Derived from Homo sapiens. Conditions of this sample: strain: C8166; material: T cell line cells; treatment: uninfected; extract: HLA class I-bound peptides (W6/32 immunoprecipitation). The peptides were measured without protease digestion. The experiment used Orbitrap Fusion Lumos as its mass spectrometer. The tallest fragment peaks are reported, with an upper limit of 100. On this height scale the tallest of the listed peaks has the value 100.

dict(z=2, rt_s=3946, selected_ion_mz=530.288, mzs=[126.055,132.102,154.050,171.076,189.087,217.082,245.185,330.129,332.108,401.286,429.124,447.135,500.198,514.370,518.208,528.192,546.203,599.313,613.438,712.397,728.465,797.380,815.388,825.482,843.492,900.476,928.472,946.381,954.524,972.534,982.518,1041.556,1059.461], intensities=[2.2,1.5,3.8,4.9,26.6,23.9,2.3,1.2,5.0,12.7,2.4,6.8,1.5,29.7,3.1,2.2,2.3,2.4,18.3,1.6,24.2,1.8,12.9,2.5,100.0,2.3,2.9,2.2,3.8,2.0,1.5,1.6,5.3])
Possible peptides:
- SEDDVIRLI, probability 75%
Precursor neutral mass: 1058.561 Da
Peak annotations: 132.102 y1; 245.185 y2; 401.286 y3; 514.370 y4; 613.438 y5; 728.465 y6; 843.492 y7; 972.534 y8; 217.082 b2; 332.108 b3; 447.135 b4; 546.203 b5; 815.388 b7; 928.472 b8; 825.482 y7-H2O; 954.524 y8-H2O; 429.124 b4-H2O; 528.192 b5-H2O; 797.380 b7-H2O; 189.087 a2; 518.208 a5; 900.476 a8; 330.129 internal-DDV